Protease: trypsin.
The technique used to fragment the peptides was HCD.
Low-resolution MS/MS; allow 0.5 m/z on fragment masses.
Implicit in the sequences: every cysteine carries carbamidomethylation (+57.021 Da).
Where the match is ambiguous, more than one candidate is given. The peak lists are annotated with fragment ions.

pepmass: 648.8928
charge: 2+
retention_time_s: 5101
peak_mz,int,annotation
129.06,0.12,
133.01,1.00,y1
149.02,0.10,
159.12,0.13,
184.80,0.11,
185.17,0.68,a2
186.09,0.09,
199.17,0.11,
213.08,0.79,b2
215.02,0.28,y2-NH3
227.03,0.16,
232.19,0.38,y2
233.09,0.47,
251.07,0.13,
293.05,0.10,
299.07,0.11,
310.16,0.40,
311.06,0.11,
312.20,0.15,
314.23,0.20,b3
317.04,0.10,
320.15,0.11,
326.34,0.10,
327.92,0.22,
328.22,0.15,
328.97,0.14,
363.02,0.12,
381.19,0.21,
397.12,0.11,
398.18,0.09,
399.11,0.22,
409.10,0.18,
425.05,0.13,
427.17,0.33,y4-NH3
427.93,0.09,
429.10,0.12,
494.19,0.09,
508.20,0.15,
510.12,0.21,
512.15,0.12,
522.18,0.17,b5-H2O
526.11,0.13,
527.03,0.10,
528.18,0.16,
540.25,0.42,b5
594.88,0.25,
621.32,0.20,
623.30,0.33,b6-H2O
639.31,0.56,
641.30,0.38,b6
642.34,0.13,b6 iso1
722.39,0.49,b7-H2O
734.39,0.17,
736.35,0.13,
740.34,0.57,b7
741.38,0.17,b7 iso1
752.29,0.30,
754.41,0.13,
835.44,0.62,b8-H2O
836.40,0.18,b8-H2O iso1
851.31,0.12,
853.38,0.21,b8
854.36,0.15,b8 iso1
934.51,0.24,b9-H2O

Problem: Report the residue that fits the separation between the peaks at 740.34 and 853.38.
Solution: Observed difference: 113.04. Matching residue: leucine or isoleucine (L/I). Residue mass: 113.08.

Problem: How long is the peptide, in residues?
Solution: Residue count: 12.

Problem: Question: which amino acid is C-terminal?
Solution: Asparagine (N).

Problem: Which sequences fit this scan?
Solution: VLTPETVLVLVN
Confidence in the match: high
Also possible: none

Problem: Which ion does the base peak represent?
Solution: The peak at m/z 133.01 is y1: the last residue (N), charge 1+.